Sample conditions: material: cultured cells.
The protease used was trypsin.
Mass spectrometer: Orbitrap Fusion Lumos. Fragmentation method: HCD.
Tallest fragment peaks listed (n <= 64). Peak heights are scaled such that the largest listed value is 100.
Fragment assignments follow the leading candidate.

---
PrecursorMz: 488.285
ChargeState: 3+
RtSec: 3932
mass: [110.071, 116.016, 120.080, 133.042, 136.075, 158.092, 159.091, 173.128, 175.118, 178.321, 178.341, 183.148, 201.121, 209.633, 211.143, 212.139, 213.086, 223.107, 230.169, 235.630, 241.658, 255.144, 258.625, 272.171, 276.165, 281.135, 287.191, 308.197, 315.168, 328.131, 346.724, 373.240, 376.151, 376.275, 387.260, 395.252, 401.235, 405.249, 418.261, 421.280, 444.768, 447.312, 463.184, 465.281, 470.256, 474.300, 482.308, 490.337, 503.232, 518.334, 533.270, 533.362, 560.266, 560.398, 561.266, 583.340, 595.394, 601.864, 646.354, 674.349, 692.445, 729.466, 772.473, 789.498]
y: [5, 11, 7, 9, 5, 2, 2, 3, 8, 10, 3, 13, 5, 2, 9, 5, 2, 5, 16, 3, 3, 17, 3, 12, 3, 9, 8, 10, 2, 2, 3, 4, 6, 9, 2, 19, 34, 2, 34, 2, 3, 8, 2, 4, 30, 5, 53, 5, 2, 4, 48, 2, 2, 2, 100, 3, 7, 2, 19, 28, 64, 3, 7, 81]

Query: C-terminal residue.
Arginine [R].

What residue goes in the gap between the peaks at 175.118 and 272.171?
Peak-to-peak difference 97.053; matches proline (P), residue mass 97.053.

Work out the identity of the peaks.
- y1, 175.12
- y2, 272.17
- y4, 482.31
- y4++, 241.66
- y5, 595.39
- y6, 692.45
- y6++, 346.72
- y7, 789.50
- y7++, 395.25
- b1, 287.19
- b2, 401.24
- b3, 561.27
- b4, 674.35
- y1-NH3, 158.09
- y2-NH3, 255.14
- y4-NH3, 465.28
- y7-NH3, 772.47
- a2, 373.24
- a3, 533.27
- a4, 646.35
- LP-CO internal, 183.15
- LP internal, 211.14
- LPP internal, 308.20
- PPLP internal, 405.25
- LPPL internal, 421.28
- PPLPL internal, 518.33
- immonium C(cam), 133.04
- intact tag, 230.17

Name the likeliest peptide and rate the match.
(+229.16)-GNC(+57.02)LPPLPLPR
Reliability: confident, 99%
Competing matches: none close

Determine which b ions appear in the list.
b1, b2, b3 and b4.

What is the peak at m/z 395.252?
m/z 395.252 corresponds to y7++, i.e. the last 7 residues (PPLPLPR), charge 2+.

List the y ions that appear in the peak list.
y1, y2, y4, y5, y6 and y7.

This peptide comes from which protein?
Large ribosomal subunit protein bL17m (MRPL17, Q9NRX2), residues 127 to 137.